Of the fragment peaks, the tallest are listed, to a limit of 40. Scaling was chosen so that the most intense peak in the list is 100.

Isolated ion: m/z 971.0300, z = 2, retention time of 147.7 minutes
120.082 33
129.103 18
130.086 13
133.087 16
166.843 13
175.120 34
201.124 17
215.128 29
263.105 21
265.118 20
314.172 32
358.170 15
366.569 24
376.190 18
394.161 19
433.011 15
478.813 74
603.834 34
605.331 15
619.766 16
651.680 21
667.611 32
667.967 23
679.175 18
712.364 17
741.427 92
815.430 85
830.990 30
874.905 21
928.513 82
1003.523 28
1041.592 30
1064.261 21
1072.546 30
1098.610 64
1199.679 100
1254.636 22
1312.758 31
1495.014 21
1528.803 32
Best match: EALVDTLTGILSPVQ[Deamidated]EVR (prob. 99%)
Protein: Importin-9 (IPO9, Q96P70); Protein positions: 23-40; Measured neutral mass: 1940.045 Da; Residues whose order the peaks leave open: E1-L3, D5-T6, S12-V17
Peak labels:
175.12 → y1
815.43 → y7
928.51 → y8
1041.59 → y9
1098.61 → y10
1199.68 → y11
1312.76 → y12
1528.80 → y14
314.17 → b3

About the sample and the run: The material is from Homo sapiens. Conditions of this sample: run type: fraction series; strain: HEK293; material: cells; dose: 25 µg peptide; fraction: 01. The protease used was trypsin. The method of fragmentation was HCD.